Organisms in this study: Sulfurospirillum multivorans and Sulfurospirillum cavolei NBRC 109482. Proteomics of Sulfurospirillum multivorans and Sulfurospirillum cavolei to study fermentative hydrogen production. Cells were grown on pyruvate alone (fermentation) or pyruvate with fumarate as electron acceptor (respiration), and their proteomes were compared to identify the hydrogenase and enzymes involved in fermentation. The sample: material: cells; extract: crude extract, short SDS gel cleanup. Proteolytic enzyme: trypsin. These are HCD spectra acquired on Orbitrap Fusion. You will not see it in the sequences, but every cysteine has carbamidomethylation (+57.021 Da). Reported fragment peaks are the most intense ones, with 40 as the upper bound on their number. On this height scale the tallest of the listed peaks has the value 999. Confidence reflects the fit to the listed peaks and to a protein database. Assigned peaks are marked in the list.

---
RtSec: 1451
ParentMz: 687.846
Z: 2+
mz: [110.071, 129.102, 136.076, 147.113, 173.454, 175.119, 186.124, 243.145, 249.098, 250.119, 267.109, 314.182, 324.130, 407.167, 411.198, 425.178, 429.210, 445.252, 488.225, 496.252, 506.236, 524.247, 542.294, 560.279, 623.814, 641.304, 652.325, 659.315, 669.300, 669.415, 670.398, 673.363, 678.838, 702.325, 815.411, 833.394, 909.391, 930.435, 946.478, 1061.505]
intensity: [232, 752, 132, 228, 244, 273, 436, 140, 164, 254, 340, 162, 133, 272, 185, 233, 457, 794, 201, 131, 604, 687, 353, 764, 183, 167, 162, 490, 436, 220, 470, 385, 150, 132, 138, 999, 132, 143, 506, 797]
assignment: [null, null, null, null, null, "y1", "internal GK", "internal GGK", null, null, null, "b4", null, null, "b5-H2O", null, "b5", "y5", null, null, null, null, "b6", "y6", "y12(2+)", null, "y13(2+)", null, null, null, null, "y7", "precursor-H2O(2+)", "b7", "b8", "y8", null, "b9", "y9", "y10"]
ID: AGGKDICLN[Deamidated]GAAAR (99%)
PTMs: deamidation on N9; Calculated monoisotopic mass: 1373.6721 Da; Explained intensity: 52%; Bond coverage: 9 of 13; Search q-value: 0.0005; Protein: Aspartate 1-decarboxylase (panD, A0AA86ANR7); Residues: 64-77; Neutral mass: 1373.677 Da; Stretches of unproven order: G3-K4, G10-A13